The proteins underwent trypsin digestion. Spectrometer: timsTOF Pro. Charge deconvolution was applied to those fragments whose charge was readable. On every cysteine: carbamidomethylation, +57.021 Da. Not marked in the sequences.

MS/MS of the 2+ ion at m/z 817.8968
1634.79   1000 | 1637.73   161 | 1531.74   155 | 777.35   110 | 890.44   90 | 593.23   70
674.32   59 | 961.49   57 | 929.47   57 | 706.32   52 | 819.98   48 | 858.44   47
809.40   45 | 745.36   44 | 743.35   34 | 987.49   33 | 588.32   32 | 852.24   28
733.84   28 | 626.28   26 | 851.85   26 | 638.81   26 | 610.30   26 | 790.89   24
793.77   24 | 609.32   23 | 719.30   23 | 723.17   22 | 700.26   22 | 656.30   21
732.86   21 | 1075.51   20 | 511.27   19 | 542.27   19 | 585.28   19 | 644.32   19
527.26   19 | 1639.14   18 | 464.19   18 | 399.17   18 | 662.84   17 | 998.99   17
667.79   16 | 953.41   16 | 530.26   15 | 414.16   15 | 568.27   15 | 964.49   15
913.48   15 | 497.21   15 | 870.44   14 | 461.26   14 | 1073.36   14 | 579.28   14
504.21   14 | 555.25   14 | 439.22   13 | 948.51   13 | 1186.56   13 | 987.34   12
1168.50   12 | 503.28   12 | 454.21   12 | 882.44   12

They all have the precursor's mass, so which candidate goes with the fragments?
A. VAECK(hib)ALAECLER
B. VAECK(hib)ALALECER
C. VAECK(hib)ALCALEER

Selected: B, VAECK(hib)ALALECER.

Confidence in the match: 0.90
Fragment assignments: 464.19 y3 | 593.23 y4 | 706.32 y5 | 777.35 y6 | 890.44 y7 | 961.49 y8 | 588.32 y9++ | 732.86 y11++ | 674.32 b5 | 745.36 b6 | 858.44 b7 | 929.47 b8 | 656.30 b5-H2O | 809.40 p-NH3++ | 1634.79 p | 504.21 internal ECK(hib)